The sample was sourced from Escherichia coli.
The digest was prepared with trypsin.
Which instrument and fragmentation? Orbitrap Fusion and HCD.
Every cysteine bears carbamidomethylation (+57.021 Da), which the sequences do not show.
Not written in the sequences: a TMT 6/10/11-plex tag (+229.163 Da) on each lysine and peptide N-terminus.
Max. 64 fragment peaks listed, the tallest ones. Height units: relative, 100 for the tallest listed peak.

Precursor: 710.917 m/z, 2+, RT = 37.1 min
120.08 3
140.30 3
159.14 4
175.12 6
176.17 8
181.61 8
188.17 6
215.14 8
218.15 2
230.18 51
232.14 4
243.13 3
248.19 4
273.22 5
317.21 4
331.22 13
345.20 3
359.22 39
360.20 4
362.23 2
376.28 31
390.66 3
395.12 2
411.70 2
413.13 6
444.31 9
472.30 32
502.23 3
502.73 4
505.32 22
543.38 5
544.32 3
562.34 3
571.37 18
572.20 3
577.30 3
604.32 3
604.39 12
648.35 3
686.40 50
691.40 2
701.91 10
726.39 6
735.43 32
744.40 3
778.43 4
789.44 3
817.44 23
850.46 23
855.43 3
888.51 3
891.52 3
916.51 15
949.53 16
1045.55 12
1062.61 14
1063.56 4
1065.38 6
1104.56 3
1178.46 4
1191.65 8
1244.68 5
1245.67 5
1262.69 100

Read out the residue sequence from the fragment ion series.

Precursor at m/z 710.917 and 2+, hence neutral mass 1419.819 Da.

Start at 19.018 (water plus a proton) and follow the y series from the C-terminus:
y1 376.28: +357.26 = K(+229.16)
y2 505.32: +129.04 = E
y3 604.39: +99.07 = V
y4 735.43: +131.04 = M
y5 850.46: +115.03 = D
y6 949.53: +99.07 = V
y7 1062.61: +113.08 = L/I
Beyond the last y ion, up to the whole peptide (MH+): 358.22 = E with the terminal +229.16

b ladder, starting at 1.007 for a proton, read from the N-terminus:
b1 359.22: +358.21 = E with the terminal +229.16
b2 472.30: +113.08 = L/I
b3 571.37: +99.07 = V
b4 686.40: +115.03 = D
b5 817.44: +131.04 = M
b6 916.51: +99.07 = V
b7 1045.55: +129.04 = E
Difference between MH+ less water and the last b ion: 357.27 = K(+229.16)

The match is the peptide ELVDMVEK. Its calculated mass is 1419.805 Da. The steps do not tell L from I, so the letters chosen there are not shown by the ladders.

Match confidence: confident
Peak labels: {"a1": 331.22, "b1": 359.22, "y1": 376.28, "a2": 444.31, "b2": 472.30, "y2": 505.32, "a3": 543.38, "b3": 571.37, "y3": 604.39, "b4": 686.40, "prec-H2O++": 701.91, "y4": 735.43, "a5": 789.44, "b5": 817.44, "y5": 850.46, "a6": 888.51, "b6": 916.51, "y6": 949.53, "b7": 1045.55, "y7": 1062.61}